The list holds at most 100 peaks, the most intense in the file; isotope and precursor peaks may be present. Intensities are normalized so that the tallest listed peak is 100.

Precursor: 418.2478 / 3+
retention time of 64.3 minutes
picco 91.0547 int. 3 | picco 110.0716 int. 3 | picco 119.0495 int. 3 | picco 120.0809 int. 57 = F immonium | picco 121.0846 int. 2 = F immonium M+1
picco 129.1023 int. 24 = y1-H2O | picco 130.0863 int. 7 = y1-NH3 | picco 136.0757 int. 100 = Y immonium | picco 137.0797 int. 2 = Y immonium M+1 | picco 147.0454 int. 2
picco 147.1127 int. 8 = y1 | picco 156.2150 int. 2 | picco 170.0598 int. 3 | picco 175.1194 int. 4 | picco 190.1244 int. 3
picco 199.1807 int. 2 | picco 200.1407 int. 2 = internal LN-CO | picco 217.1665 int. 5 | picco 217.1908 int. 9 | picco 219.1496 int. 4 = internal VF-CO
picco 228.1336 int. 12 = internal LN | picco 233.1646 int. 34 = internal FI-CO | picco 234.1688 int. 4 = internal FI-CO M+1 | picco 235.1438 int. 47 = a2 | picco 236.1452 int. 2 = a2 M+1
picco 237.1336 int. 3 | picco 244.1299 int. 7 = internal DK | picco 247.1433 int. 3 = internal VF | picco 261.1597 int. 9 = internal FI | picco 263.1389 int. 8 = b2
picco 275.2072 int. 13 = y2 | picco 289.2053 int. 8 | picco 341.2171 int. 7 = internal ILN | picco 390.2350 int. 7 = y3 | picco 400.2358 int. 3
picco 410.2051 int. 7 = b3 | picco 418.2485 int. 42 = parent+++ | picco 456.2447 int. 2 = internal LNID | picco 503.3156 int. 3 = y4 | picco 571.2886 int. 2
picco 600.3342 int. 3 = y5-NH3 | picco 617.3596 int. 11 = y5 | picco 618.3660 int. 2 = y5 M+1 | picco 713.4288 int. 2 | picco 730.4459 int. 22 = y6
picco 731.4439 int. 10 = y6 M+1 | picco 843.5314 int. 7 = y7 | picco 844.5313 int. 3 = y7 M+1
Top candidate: YVFILNIDKK (confidence 0.99)
PTMs: none
Molecular formula: C61H97N13O15
Calculated monoisotopic mass: 1251.7227 Da
Precursor mass error: -0.9 ppm
Intensity explained: 89%
Bond coverage: 8 of 9
Protein match: ATP-dependent helicase/nuclease subunit A (addA, Q8DT76)
Location: 805-814
Observed mass: 1251.722 Da
Order not shown by the fragments: Y1-V2

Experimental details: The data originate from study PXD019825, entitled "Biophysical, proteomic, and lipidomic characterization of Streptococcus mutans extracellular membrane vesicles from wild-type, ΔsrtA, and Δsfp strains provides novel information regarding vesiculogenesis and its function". Sample organism: Streptococcus mutans serotype C. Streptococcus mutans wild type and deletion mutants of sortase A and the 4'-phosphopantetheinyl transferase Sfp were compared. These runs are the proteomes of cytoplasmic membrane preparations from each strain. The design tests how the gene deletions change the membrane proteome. Experimental condition: material: cytoplasmic membrane; medium: Terleckyj defined medium; genotype: srtA deletion. Proteins were proteolysed with trypsin. Acquired on Q Exactive HF.